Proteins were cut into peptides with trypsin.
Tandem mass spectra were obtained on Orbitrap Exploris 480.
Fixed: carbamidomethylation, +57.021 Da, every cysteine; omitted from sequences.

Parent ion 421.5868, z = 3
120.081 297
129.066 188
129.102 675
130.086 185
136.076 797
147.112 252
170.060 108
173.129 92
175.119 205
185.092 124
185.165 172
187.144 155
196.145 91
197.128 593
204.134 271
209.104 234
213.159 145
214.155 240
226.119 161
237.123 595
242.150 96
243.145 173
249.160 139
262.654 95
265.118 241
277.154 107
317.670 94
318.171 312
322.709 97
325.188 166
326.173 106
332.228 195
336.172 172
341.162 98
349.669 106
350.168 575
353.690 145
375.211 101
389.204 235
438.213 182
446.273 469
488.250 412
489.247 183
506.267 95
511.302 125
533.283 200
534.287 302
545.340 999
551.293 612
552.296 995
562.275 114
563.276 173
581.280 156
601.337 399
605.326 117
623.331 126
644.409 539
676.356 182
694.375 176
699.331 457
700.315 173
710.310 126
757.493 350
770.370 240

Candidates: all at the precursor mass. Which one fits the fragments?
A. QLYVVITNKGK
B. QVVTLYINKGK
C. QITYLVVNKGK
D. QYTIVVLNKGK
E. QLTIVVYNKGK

It's C: QITYLVVNKGK. Series b and y, matched ions: 6 for A, 4 for B, 10 for C, 7 for D and 6 for E.

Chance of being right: 0.99
Fragment ions: y1-H2O (129.102) | y1-NH3 (130.086) | immonium Y (136.076) | y1 (147.112) | y2 (204.134) | a2 (214.155) | b2 (242.150) | y6++ (322.709) | b3-H2O (325.188) | b3-NH3 (326.173) | y3 (332.228) | y4 (446.273) | b4-H2O (488.250) | y9++ (511.302) | y5 (545.340) | b5-H2O (601.337) | y6 (644.409) | y7 (757.493)